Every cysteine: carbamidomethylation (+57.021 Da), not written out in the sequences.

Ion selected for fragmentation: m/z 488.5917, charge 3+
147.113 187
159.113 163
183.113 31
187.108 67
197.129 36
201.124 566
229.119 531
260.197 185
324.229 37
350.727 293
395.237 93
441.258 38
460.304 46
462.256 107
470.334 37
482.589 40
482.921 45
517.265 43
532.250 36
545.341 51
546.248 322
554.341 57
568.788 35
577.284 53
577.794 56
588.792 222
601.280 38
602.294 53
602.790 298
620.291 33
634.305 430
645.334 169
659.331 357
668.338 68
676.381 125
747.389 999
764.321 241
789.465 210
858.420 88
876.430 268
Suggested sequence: ERESFDGRNILK
Probability: 0.90
Competing matches: nothing close
PTMs: none | Formula: C62H102N20O21 | Calculated monoisotopic mass: 1462.7528 Da | Precursor mass error: +0.3 ppm | Intensity explained: 30% | Measured neutral mass: 1462.753 Da | Stretches of unproven order: E1-D6, G7-N9
Labelled peaks: y1+ 147.113; y2+ 260.197; y6++ 350.727; internal-GRNI 441.258; precursor-H2O+++ 482.589; precursor-NH3+++ 482.921; b9++ 546.248; b10++ 602.790; b11++ 659.331; b6+ 764.321

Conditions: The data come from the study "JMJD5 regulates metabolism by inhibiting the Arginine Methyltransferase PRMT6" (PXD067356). The study covers Homo sapiens and Mus musculus. Experimental condition: genotype: JMJD5 wild type. Protease used: trypsin. Recorded with HCD fragmentation (instrument: Orbitrap Fusion Lumos).